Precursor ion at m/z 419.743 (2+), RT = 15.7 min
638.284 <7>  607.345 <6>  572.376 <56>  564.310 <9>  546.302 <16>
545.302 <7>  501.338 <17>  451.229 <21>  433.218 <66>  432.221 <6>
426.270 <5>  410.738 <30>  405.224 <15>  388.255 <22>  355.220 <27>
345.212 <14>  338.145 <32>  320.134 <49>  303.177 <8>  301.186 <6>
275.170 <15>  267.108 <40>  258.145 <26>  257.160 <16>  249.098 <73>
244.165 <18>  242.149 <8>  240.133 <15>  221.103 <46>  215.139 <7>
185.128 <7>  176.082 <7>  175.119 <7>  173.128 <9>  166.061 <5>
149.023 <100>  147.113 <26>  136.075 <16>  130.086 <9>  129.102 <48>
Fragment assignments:
y1 +K 147.113
y2 +Q 275.170
y3 +L 388.255
y4 +L 501.338
y5 +A 572.376
y6 2+ +H 355.220
b2 +EH 267.108
b3 +A 338.145
b4 +L 451.229
b5 +L 564.310
y1-H2O 129.102
y1-NH3 130.086
y2-H2O 257.160
y2-NH3 258.145
b2-H2O 249.098
b3-H2O 320.134
b4-H2O 433.218
b5-H2O 546.302
precursor-H2O 2+ 410.738
internal-AL 185.128
internal-LQ 242.149
internal-ALLQ 426.270
Sequence: EHALLQK
ID confidence: very strong, 99%
Alternatives: none in contention
Modifications: none; Bonds covered: 6 of 6; From protein: Protein kinase domain-containing protein (SS50377_18364, V6LC62); Location: 1262-1268; Taxon: Spironucleus salmonicida

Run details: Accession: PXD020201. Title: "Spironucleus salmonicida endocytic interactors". Source species: Spironucleus salmonicida. The sample: extract: native anti-HA co-immunoprecipitation eluate. Enzyme: trypsin. The mass spectrometer used for acquisition was Orbitrap Fusion Lumos.